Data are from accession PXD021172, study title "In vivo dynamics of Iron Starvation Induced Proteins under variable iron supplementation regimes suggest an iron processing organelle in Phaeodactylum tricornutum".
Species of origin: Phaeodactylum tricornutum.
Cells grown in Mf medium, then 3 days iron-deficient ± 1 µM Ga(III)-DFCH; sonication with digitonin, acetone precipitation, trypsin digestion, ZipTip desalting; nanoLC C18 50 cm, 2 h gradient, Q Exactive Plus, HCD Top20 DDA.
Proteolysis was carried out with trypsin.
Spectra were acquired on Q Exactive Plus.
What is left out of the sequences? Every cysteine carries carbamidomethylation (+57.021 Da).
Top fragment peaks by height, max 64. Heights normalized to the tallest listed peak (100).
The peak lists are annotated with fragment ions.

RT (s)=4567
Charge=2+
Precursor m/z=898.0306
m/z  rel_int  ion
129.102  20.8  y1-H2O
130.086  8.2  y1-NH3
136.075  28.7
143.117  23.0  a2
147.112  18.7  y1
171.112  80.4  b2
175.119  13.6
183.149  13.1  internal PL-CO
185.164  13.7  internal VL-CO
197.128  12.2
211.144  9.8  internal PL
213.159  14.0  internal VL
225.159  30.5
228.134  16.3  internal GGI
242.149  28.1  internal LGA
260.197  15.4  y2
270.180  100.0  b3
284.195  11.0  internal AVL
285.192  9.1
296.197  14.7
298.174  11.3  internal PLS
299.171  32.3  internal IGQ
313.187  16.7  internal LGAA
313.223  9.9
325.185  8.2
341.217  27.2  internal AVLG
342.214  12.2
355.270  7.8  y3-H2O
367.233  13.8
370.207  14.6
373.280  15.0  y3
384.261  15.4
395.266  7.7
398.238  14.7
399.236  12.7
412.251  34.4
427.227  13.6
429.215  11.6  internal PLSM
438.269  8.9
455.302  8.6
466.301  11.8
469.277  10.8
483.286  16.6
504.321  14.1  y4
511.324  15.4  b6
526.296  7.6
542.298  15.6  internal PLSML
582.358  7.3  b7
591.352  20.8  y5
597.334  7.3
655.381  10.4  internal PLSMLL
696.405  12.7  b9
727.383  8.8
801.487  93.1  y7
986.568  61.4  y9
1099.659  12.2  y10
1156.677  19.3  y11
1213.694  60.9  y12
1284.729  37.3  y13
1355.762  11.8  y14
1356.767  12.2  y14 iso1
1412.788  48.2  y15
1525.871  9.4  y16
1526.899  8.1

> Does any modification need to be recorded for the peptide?
No reportable modification.

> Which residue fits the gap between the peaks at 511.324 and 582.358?
The gap is 71.034, which matches alanine (A), residue mass 71.037.

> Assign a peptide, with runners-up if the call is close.
1) VAVLGAAGGIGQPLSMLLK (prob. 99%)

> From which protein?
malate dehydrogenase (PTTT1_LOCUS33337, A0A8J9S8V5), residues 29 to 47.

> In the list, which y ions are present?
y1, y2, y3, y4, y5, y7, y9, y10, y11, y12, y13, y14, y15 and y16.

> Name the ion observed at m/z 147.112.
Identity of m/z 147.112: y1 - the last residue (K), charge 1+.

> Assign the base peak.
Peak m/z 270.180 -> b3: the first 3 residues (VAV), charge 1+.